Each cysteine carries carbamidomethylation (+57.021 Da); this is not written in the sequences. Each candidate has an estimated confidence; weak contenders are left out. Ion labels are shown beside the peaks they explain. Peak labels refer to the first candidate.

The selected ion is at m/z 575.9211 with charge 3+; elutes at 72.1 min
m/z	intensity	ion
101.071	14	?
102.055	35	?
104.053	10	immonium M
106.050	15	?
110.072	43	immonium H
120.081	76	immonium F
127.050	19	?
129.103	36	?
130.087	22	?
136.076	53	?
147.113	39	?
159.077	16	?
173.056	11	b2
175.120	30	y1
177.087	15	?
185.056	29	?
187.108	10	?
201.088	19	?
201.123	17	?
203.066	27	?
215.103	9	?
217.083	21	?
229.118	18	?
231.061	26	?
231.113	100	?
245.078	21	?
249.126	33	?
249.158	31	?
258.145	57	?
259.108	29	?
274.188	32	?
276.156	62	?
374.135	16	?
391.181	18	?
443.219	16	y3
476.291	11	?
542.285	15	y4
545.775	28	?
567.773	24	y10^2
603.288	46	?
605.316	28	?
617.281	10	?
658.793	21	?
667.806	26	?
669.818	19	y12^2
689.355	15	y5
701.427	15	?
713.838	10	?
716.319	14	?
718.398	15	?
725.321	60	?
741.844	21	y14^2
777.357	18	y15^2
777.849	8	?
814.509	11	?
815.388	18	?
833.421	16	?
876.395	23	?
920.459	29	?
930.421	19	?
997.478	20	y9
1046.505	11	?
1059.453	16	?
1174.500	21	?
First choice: GDAGSGFHGGGHFVHMR
How sure: probable, 90%
Elemental formula: C74H104N26O21S | Monoisotopic mass: 1724.7590 Da | Precursor mass error: -10.1 ppm | Bonds covered: 9 of 16 | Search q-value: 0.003 | Precursor neutral mass: 1724.741 Da | Specificity: one end was not made by the enzyme | Order not shown by the fragments: G1-D2, G4-S5, G6-F7, G9-H12, H15-M16

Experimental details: Sample conditions: organism: Gallus gallus; fraction: high-pH fraction 7. Proteins were digested with trypsin. For these measurements the instrument was Q Exactive and fragmentation was done by HCD.